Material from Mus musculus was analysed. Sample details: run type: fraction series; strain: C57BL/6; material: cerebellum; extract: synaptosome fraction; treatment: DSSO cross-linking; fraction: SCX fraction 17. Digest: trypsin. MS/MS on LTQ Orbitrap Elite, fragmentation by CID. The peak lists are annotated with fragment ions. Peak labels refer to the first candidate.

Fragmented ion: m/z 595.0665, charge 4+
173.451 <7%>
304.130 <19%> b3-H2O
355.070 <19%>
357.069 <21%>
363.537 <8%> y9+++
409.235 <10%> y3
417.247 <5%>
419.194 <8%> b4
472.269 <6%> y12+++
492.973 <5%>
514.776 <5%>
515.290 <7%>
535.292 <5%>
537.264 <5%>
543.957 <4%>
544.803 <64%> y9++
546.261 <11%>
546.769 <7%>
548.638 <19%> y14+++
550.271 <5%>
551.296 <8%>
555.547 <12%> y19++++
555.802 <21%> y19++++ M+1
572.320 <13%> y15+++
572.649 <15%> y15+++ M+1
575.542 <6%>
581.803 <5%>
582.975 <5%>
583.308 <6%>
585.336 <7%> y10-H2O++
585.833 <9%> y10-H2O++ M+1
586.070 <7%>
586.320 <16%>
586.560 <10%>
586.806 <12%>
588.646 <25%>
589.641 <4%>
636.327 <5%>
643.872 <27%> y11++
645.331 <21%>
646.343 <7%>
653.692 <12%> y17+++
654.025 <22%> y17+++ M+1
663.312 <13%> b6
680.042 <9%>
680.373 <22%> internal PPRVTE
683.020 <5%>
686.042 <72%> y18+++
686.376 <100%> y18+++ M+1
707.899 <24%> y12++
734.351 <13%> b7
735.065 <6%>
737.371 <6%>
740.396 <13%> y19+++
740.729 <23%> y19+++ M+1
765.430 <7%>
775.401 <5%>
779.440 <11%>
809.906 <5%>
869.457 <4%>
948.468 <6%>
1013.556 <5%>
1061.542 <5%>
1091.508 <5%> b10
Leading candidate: ASYPPFATQQVVPPRVTEPHR
Reliability: 0.90
Modifications: none
Chemical formula: C108H165N31O30
Calculated monoisotopic mass: 2376.2339 Da
Precursor error: +1.3 ppm
Share of listed intensity explained: 64%
Backbone bonds with an ion: 9 of 20
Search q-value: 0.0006
Protein match: Transmembrane protein 132A (Tmem132a, Q922P8)
Location: 92-112
Stretches of unproven order: A1-S2, P5-F6, T8-Q9, P13-E18, P19-R21